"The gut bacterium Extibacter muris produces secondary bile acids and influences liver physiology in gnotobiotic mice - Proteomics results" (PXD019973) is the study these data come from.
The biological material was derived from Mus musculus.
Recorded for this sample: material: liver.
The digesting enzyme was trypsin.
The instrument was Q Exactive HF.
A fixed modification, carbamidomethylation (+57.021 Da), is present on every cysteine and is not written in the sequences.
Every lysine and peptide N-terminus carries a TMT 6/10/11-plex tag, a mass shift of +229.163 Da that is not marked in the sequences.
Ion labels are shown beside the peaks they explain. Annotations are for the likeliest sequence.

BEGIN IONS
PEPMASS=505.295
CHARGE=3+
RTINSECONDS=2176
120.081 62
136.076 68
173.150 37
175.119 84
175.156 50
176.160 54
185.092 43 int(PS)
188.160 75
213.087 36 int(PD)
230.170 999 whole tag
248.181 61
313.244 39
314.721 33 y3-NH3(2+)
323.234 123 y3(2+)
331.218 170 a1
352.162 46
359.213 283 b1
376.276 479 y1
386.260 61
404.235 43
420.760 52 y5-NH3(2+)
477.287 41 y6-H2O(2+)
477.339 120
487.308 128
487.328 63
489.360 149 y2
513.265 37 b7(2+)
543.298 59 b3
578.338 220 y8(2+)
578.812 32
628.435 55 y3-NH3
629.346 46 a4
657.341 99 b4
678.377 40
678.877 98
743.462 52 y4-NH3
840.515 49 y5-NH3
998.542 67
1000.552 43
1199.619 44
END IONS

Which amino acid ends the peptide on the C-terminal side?
K (lysine).

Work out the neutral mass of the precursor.
Multiplying (m/z − 1.00728) by 3 gives a neutral mass of 1512.863 Da.

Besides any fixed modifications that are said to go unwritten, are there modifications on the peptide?
Negative.

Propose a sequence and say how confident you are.
EPSNPDRLK, near certain, 99%